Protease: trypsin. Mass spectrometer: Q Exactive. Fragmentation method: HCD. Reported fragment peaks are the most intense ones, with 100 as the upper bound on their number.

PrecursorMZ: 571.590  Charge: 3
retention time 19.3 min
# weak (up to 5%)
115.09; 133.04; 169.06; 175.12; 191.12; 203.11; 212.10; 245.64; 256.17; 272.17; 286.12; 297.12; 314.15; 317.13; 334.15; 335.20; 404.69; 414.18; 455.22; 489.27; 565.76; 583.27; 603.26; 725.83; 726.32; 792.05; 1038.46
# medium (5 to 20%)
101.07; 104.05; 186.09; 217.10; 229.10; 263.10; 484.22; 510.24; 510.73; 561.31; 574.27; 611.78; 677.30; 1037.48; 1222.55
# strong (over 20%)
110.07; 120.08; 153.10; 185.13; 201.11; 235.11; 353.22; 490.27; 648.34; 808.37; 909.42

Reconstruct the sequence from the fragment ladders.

In neutral form, the 3+ precursor at m/z 571.590 has a mass of 1711.748 Da.

The y ions, taken from the C-terminus, build up from water plus a proton (19.018):
y1 185.13: +166.11 = R(+10.01)
y2 256.17: +71.04 = A
y3 353.22: +97.05 = P
y4 490.27: +137.05 = H
y5 561.31: +71.04 = A
y6 648.34: +87.03 = S
y7 808.37: +160.03 = C(+57.02)
y8 909.42: +101.05 = T
y9 1037.48: +128.06 = Q
y11 1222.55: +185.07 = maybe A + N, or G + Q; order not shown
From the last y ion up to MH+: 490.21 = unidentified residues

Partial sequence: <490.21><185.07>QTC(+57.02)SAHPAR(+10.01).

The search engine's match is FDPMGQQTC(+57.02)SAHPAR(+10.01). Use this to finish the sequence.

490.21 Da is FDPM, whose residues add up to 490.189.
185.07 Da is GQ, whose residues add up to 185.080.
Its calculated mass is 1711.743 Da, and the precursor gives 1711.748.

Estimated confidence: near certain, 99%
Peak labels: 101.07 = immonium Q, 104.05 = immonium M, 110.07 = immonium H, 120.08 = immonium F, 133.04 = immonium C(cam), 185.13 = y1, 186.09 = internal GQ, 201.11 = internal PM-CO, 229.10 = internal PM, 235.11 = a2, 245.64 = y4++, 256.17 = y2, 263.10 = b2, 286.12 = internal PMG, 317.13 = internal MGQ, 353.22 = y3, 404.69 = y7++, 455.22 = y8++, 484.22 = y13+++, 490.27 = y4, 510.24 = y9-H2O++, 510.73 = y9-NH3++, 561.31 = y5, 574.27 = y10-H2O++, 583.27 = y10++, 603.26 = y11-NH3++, 611.78 = y11++, 648.34 = y6, 677.30 = y12++, 725.83 = y13++, 726.32 = y13++ iso1, 808.37 = y7, 909.42 = y8, 1037.48 = y9, 1222.55 = y11